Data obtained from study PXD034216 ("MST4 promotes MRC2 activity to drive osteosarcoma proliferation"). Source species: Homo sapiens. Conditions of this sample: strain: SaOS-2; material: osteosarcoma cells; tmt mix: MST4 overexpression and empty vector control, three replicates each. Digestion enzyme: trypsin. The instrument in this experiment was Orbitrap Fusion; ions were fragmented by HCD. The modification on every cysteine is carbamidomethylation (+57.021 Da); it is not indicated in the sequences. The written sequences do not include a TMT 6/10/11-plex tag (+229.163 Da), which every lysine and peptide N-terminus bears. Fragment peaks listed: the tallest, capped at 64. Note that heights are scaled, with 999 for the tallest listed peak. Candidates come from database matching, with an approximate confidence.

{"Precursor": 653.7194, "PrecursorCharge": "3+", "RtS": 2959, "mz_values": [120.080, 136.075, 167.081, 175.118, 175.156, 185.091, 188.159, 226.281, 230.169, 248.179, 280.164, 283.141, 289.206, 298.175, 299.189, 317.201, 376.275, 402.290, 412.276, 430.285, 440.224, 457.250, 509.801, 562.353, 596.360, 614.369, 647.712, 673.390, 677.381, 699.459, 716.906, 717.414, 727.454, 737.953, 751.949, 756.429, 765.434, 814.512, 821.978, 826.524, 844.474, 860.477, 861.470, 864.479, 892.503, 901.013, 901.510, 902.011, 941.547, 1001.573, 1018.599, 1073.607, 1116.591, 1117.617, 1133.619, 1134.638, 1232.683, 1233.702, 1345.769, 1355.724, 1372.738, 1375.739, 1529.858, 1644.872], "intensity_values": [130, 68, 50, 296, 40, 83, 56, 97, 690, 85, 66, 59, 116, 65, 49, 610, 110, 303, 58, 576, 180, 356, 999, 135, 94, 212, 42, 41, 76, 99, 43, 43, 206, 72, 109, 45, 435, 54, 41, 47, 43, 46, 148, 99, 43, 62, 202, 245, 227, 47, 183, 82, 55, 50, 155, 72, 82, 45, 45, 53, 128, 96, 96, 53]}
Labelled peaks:
immonium F: 120.080
internal-PS-H2O: 167.081
y1+: 175.118
internal-PS: 185.091
tag ion: 230.169
internal-IPS-H2O: 280.164
internal-PGQ: 283.141
a1+: 289.206
internal-IPS: 298.175
b1+: 317.201
a2+: 402.290
b2-H2O+: 412.276
b2+: 430.285
y4-NH3+: 440.224
y4+: 457.250
y7++: 509.801
internal-GFK: 562.353
b4-H2O+: 596.360
b4+: 614.369
precursor-H2O+++: 647.712
y10++: 673.390
internal-DGFK: 677.381
a5+: 699.459
y11++: 716.906
y11++ isotope: 717.414
b5+: 727.454
b10++: 751.949
y12-H2O++: 756.429
y12++: 765.434
y5+: 814.512
y13++: 821.978
b6+: 826.524
b7+: 941.547
y7-NH3+: 1001.573
y7+: 1018.599
y8-NH3+: 1116.591
y8+: 1133.619
y9+: 1232.683
y10+: 1345.769
y12+: 1529.858
Possible sequences: {"SIPSLVDGFKPGQR": "99%"}
Chemical formula: C83[13C]8H149N21[15N]2O24
Calculated monoisotopic mass: 1958.1355 Da
Mass error: +0.4 ppm
Matched intensity: 78%
Bond coverage: 10 of 13
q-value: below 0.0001
Source protein: DNA topoisomerase 2-beta (TOP2B, Q02880)
Residues: 735-748
Organism: Homo sapiens
Measured neutral mass: 1958.136 Da
Order not shown by the fragments: G8-F9, P11-Q13